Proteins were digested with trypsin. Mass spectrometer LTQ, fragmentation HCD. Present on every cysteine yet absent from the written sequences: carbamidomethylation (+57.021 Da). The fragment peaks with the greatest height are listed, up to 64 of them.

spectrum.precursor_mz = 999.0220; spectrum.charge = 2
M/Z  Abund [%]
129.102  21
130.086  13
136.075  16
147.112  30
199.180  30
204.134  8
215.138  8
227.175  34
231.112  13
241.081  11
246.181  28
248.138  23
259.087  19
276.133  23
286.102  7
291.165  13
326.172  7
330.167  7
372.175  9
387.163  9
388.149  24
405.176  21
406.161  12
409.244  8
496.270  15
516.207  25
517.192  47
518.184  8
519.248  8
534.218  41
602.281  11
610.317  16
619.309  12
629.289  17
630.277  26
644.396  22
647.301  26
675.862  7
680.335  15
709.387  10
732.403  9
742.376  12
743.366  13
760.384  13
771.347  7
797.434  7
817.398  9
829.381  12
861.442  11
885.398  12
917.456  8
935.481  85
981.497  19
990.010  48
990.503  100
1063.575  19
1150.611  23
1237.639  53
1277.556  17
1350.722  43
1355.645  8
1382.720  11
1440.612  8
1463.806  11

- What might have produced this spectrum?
  QFEEILSSKPEVNSYVK, 90%

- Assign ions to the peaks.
  129.102 (y1-H2O) | 130.086 (y1-NH3) | 136.075 (immonium Y) | 147.112 (y1) | 199.180 (internal-IL-CO) | 227.175 (internal-IL) | 246.181 (y2) | 248.138 (a2) | 276.133 (b2) | 326.172 (internal-PEV) | 372.175 (internal-EEI) | 387.163 (b3-H2O) | 388.149 (b3-NH3) | 405.176 (b3) | 406.161 (internal-FEE) | 409.244 (y3) | 496.270 (y4) | 516.207 (b4-H2O) | 517.192 (b4-NH3) | 534.218 (b4) | 610.317 (y5) | 619.309 (a5) | 629.289 (b5-H2O) | 630.277 (b5-NH3) | 647.301 (b5) | 675.862 (y12^2) | 709.387 (y6) | 732.403 (y13^2) | 742.376 (b6-H2O) | 743.366 (b6-NH3) | 760.384 (b6) | 861.442 (y15^2) | 935.481 (y8) | 990.010 (p-H2O^2) | 990.503 (p-NH3^2) | 1063.575 (y9) | 1150.611 (y10) | 1237.639 (y11) | 1350.722 (y12) | 1463.806 (y13)

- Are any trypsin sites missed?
  The peptide contains none.